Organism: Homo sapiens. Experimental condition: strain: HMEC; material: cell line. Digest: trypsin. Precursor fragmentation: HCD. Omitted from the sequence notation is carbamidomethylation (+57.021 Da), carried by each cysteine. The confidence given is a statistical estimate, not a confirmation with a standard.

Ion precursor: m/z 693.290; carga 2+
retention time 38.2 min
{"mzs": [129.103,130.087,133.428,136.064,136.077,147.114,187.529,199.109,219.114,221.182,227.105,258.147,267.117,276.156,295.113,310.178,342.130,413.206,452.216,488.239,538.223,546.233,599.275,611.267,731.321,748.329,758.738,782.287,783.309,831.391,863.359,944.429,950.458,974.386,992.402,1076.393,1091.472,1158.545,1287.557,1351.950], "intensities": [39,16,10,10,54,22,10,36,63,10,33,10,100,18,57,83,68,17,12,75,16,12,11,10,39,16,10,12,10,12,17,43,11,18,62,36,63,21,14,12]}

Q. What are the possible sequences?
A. YMVEN(deam)HGEDYK - high, 99%

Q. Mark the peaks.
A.
y(1)-18 129.103
y(1)-17 130.087
immonium Y 136.077
y(1) 147.114
a(2) 267.117
b(2) 295.113
y(2) 310.178
y(5) 611.267
y(6) 748.329
y(7) 863.359
y(8)-18 974.386
y(8) 992.402
y(9) 1091.472

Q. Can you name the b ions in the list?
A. b2.